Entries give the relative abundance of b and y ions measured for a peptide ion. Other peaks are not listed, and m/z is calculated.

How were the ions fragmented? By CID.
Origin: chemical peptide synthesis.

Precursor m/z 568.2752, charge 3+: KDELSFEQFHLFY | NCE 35
182.081	78	y1
187.090	1	b3^2
244.129	2	b2
287.148	1	b5^2
290.150	1	y4^2
329.150	33	y2
360.682	2	b6^2
363.684	2	y5^2
373.172	3	b3
425.203	34	b7^2
427.713	18	y6^2
442.234	10	y3
486.256	18	b4
492.235	19	y7^2
565.769	1	y8^2
573.288	13	b5
579.293	15	y4
609.285	9	y9^2
631.296	24	b10^2
665.827	5	y10^2
687.838	100	b11^2
720.356	22	b6
726.361	40	y5
730.348	6	y11^2
787.862	5	y12^2
849.399	12	b7
854.420	31	y6
977.457	2	b8
983.462	6	y7
1124.526	1	b9
1130.531	1	y8
1217.563	1	y9

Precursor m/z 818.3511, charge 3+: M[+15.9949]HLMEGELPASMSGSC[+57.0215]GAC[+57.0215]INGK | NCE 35
265.117	1	b4^2
296.150	2	y5^2
318.177	22	y3
358.149	2	b6^2
360.179	1	y7^2
398.186	1	b3
431.261	13	y4
440.194	10	y8^2
479.212	7	b8^2
483.710	4	y9^2
512.221	3	y10^2
529.226	5	b4
555.737	8	y11^2
563.257	10	b10^2
591.292	42	y5
606.773	21	b11^2
621.257	1	y12^2
658.269	6	b5
662.329	15	y6
664.773	13	y13^2
672.293	40	b12^2
700.292	3	y14^2
715.809	46	b13^2
719.350	45	y7
744.320	23	b14^2
748.818	66	y15^2
787.836	37	b15^2
805.360	11	y16^2
844.333	17	b7
867.851	36	b16^2
879.381	32	y8
896.362	18	b17^2
931.881	83	b18^2
957.417	60	b8
962.914	3	y19^2
966.413	22	y9
1011.896	39	b19^2
1023.435	51	y10
1028.434	7	y20^2
1054.470	7	b9
1068.438	100	b20^2
1084.976	11	y21^2
1110.467	41	y11
1125.459	93	b21^2
1125.507	93	b10
1153.970	16	b22^2
1212.539	7	b11
1241.507	4	y12
1328.539	1	y13
1343.579	9	b12
1399.576	1	y14
1430.611	1	b13
1487.633	3	b14
1496.629	4	y15
1574.665	3	b15
1609.713	1	y16

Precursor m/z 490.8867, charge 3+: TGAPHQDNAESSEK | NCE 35
147.113	1	y1
159.076	10	b2
230.114	9	b3
232.616	1	b5^2
276.155	1	y2
290.135	1	y5^2
296.646	2	b6^2
325.653	2	y6^2
327.166	1	b4
354.159	5	b7^2
363.187	2	y3
382.675	3	y7^2
411.180	6	b8^2
440.188	2	y8^2
446.699	11	b9^2
450.219	14	y4
464.225	9	b5
504.217	2	y9^2
511.220	6	b10^2
554.736	1	b11^2
572.747	24	y10^2
579.262	14	y5
592.284	3	b6
598.252	3	b12^2
621.273	100	y11^2
650.299	7	y6
656.792	41	y12^2
707.311	1	b7
764.342	2	y7
821.354	1	b8
879.369	2	y8
892.391	1	b9
1007.428	1	y9
1144.487	1	y10

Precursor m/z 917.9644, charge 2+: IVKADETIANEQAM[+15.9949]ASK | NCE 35
305.182	6	y3
341.255	10	b3
412.292	10	b4
452.217	13	y4
471.269	1	b9^2
483.221	1	y9^2
523.254	10	y5
527.319	25	b5
528.290	18	b10^2
590.287	3	y11^2
592.812	2	b11^2
651.313	18	y6
656.361	25	b6
692.359	4	b13^2
712.322	8	y13^2
757.409	14	b7
780.356	36	y7
801.396	4	b15^2
811.888	92	y15^2
844.912	11	b16^2
861.422	25	y16^2
870.493	51	b8
894.399	38	y8
941.530	17	b9
965.436	100	y9
1055.573	11	b10
1078.520	23	y10
1179.567	41	y11
1184.616	15	b11
1308.610	28	y12
1312.674	8	b12
1383.711	7	b13
1423.637	21	y13
1494.674	29	y14
1530.747	8	b14
1601.784	6	b15
1622.769	3	y15
1688.816	1	b16

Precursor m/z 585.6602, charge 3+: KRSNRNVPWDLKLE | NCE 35
186.621	1	b3^2
195.123	1	y3^2
261.145	9	y2
285.203	1	b2
309.179	1	y5^2
321.693	1	b5^2
372.235	1	b3
378.715	2	b6^2
389.239	2	y3
402.219	1	y6^2
428.249	2	b7^2
450.745	1	y7^2
476.775	1	b8^2
486.278	1	b4
500.279	1	y8^2
502.324	15	y4
557.301	1	y9^2
569.815	4	b9^2
617.350	1	y5
627.329	72	b10^2
642.379	1	b5
683.871	42	b11^2
692.373	21	y11^2
735.889	2	y12^2
747.918	100	b12^2
756.422	1	b6
803.430	3	y6
804.460	10	b13^2
813.939	1	y13^2
855.491	1	b7
900.483	1	y7
952.544	1	b8
999.551	1	y8
1113.594	1	y9
1138.623	1	b9
1253.650	1	b10

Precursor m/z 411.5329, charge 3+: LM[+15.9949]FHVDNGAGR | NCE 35
152.092	1	y3^2
175.119	2	y1
232.140	10	y2
237.625	2	y5^2
261.127	9	b2
273.131	5	b4^2
295.138	1	y6^2
303.178	10	y3
322.665	9	b5^2
344.672	8	y7^2
360.199	23	y4
380.178	22	b6^2
413.202	1	y8^2
437.200	10	b7^2
465.711	8	b8^2
474.242	28	y5
486.736	80	y9^2
501.229	3	b9^2
529.740	2	b10^2
545.254	24	b4
560.254	100	y10^2
589.269	24	y6
644.323	2	b5
688.337	13	y7
759.349	2	b6
825.396	1	y8
873.392	1	b7
930.414	1	b8

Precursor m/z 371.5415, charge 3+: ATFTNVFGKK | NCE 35
138.108	1	y2^2
147.113	1	y1
166.618	1	y3^2
173.092	10	b2
240.152	1	y4^2
275.208	1	y2
289.687	1	y5^2
320.160	1	b3
332.229	1	y3
346.708	1	y6^2
397.232	5	y7^2
421.208	1	b4
470.766	100	y8^2
479.298	2	y4
483.756	1	b9^2
521.290	11	y9^2
535.251	1	b5
578.366	1	y5
634.320	1	b6
692.409	1	y6
793.457	1	y7

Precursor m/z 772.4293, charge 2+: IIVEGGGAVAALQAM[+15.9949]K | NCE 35
227.175	5	b2
294.148	4	y2
326.244	7	b3
365.185	17	y3
424.239	1	y8^2
455.286	12	b4
493.244	43	y4
512.308	4	b5
516.779	1	y11^2
545.290	2	y12^2
569.329	6	b6
606.328	31	y5
609.811	8	y13^2
626.351	6	b7
659.345	62	y14^2
677.365	61	y6
697.388	37	b8
715.887	2	y15^2
748.402	100	y7
796.456	42	b9
847.471	56	y8
867.493	37	b10
918.508	13	y9
938.531	32	b11
975.529	21	y10
1032.551	25	y11
1051.615	38	b12
1089.572	53	y12
1179.673	20	b13
1218.615	30	y13
1250.710	7	b14
1317.683	15	y14
1397.746	10	b15

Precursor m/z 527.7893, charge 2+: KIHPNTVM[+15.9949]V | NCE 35
238.653	1	b4^2
242.186	5	b2
265.122	31	y2
346.198	1	b6^2
364.190	4	y3
379.245	85	b3
395.732	5	b7^2
463.742	1	y8^2
465.238	2	y4
469.250	52	b8^2
476.298	1	b4
579.281	2	y5
590.341	4	b5
676.333	100	y6
691.389	4	b6
790.457	57	b7
813.392	10	y7
926.476	1	y8
937.492	2	b8

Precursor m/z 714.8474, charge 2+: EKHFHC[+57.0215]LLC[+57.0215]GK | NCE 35
204.134	1	y2
258.145	4	b2
364.165	21	y3
375.685	2	y6^2
395.204	3	b3
420.185	1	b6^2
444.215	2	y7^2
477.249	10	y4
533.269	3	b8^2
542.272	23	b4
586.279	100	y9^2
590.333	11	y5
613.284	9	b9^2
641.795	16	b10^2
650.326	51	y10^2
679.331	24	b5
750.364	28	y6
839.362	5	b6
887.423	52	y7
952.446	3	b7
1034.491	43	y8
1065.530	13	b8
1171.550	31	y9
1225.561	4	b9
1282.582	9	b10

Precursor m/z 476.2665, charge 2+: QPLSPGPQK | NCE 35
147.113	2	y1
215.126	1	y4^2
226.119	1	b2
263.653	1	y5^2
275.171	1	y2
339.203	1	b3
363.711	8	y7^2
372.224	3	y3
412.237	2	y8^2
426.235	1	b4
429.246	3	y4
526.298	100	y5
580.309	1	b6
613.330	24	y6
677.362	1	b7
726.414	3	y7
805.420	1	b8
823.467	1	y8

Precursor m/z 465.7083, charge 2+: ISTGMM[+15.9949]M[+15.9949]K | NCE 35
147.113	4	y1
201.123	28	b2
286.616	1	y4^2
294.148	3	y2
302.171	1	b3
315.126	1	y5^2
359.193	1	b4
365.650	38	y6^2
409.166	12	y7^2
441.184	2	y3
490.233	1	b5
572.224	3	y4
629.246	23	y5
637.268	2	b6
730.293	100	y6
784.304	8	b7
817.325	34	y7

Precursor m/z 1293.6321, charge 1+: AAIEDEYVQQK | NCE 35
385.208	26	b4
403.230	24	y3
500.235	8	b5
502.298	66	y4
629.278	25	b6
665.362	71	y5
792.341	70	b7
794.404	100	y6
891.409	82	b8
909.431	57	y7
1019.468	38	b9
1038.474	34	y8
1147.527	30	b10
1151.558	32	y9
1222.595	6	y10